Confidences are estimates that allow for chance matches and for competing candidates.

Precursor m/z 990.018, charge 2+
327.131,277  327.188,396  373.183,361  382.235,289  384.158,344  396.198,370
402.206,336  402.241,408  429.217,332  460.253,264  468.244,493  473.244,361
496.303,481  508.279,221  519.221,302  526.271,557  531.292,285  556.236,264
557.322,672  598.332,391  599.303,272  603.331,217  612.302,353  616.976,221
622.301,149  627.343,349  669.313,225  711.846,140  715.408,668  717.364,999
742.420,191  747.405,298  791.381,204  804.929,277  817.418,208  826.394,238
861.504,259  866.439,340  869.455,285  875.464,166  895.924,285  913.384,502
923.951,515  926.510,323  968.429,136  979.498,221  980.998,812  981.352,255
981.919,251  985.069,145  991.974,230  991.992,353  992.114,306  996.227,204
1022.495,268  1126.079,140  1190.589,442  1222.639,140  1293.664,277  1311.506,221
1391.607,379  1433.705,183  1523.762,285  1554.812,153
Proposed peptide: ELQDLASQHELIAENIR, outside chance; or ELQDIASQHEIIAENLR, outside chance; or EIQDIASQHEIIAENLR, outside chance
These differ only by I and L, which have the same mass.
Neutral mass: 1978.021 Da
Fragment ions under the best match: 402.24 -> y_3+ +NIR | 531.29 -> y_4+ +E | 715.41 -> y_6+ +IA | 1222.64 -> y_10+ | 747.41 -> y_13++ +LAS | 804.93 -> y_14++ +D | 599.30 -> b_5+ | 1022.50 -> b_9+ | 981.00 -> precursor-H2O++

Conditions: Taxon: Adineta vaga. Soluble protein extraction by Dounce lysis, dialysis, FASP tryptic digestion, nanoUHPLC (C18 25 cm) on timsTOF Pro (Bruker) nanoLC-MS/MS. Recorded for this sample: material: whole animal soluble protein extract. The digesting enzyme was trypsin. The mass spectrometer used for acquisition was timsTOF Pro.